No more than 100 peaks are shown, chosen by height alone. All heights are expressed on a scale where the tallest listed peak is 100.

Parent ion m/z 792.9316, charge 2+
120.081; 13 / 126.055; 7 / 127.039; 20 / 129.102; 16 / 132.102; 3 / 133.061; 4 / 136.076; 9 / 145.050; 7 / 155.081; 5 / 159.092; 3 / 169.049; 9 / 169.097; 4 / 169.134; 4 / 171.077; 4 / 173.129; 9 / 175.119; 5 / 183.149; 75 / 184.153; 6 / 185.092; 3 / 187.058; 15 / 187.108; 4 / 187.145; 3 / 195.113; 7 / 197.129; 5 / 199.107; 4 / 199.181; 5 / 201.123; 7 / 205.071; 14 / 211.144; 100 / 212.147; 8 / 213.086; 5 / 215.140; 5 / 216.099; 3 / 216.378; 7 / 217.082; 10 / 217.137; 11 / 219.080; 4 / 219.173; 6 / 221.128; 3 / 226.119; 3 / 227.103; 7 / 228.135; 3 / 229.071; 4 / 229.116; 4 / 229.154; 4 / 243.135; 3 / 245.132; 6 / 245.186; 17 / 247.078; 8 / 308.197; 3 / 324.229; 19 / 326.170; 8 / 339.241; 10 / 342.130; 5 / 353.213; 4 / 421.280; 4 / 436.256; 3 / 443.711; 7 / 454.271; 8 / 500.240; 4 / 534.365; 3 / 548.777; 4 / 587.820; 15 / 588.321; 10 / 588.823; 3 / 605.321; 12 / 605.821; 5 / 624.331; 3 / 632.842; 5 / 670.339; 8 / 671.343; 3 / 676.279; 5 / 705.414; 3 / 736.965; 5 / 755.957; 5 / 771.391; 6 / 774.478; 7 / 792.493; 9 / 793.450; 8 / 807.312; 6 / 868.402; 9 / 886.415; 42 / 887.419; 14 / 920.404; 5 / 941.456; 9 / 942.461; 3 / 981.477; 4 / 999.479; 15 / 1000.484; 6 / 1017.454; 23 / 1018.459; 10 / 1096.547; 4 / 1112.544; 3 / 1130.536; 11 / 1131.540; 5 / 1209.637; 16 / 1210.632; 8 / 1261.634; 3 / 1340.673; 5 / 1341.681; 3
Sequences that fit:
1) IPIPLKDSETDMLL	99%
Elemental formula: C71H121N15O23S
Theoretical neutral mass: 1583.8480 Da
Bonds covered: 7 of 13
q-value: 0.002
Measured neutral mass: 1583.849 Da
Order not shown by the fragments: I1-P2, K6-D11
What each peak is:
- 211.14: b_2
- 183.15: a_2
- 324.23: b_3
- 245.19: y_2
- 1209.64: b_11
- 605.32: b_11++
- 339.24: int. PLK
- 212.15: b_2 iso1
- 1210.63: b_11 iso1
- 670.34: int. PLKDSE
- 184.15: a_2 iso1
- 1340.67: b_12
- 605.82: b_11++ iso1
- 421.28: b_4
- 132.10: y_1
- 1341.68: b_12 iso1
- 534.37: b_5
- 1261.63: y_11
- 308.20: int. PIP
- 671.34: int. PLKDSE iso1

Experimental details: Experimental condition: organism: Alternaria alternata; material: resting conidia. The protein sample was treated with trypsin for digestion. Mass spectrometer used: Q Exactive.